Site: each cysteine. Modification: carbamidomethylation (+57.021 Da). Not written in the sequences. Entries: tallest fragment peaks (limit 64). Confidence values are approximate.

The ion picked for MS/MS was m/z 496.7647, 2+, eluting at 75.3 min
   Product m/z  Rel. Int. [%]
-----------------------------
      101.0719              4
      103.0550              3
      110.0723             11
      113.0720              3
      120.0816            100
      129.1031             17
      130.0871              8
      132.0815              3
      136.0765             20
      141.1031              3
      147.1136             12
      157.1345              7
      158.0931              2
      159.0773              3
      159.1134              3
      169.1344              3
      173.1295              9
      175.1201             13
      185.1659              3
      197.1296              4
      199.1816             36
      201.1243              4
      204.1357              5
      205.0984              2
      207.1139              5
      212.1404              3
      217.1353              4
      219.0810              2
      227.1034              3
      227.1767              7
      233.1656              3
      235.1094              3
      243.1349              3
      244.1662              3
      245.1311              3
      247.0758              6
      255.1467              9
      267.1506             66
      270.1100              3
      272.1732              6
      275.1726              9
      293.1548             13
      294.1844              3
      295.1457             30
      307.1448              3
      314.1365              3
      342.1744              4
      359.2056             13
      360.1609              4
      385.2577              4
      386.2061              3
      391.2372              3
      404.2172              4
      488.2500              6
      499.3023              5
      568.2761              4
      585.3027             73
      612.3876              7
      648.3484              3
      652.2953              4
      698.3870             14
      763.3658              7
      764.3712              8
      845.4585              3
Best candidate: FFIPESPR
P(correct): 80%
Also possible: FFLPESPR, probability 20%
Ions assigned (top candidate):
120.0816 → immonium F
585.3027 → y5
267.1506 → a2
295.1457 → b2
698.3870 → y6
293.1548 → y5++
359.2056 → y3
175.1201 → y1
255.1467 → y2-NH3
272.1732 → y2
488.2500 → y4
568.2761 → y5-NH3
845.4585 → y7
227.1034 → PE internal
314.1365 → PES internal
158.0931 → y1-NH3

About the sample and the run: Sample source (organism): Candida albicans. The digesting enzyme was trypsin. MS/MS on LTQ Orbitrap Elite, fragmentation by HCD.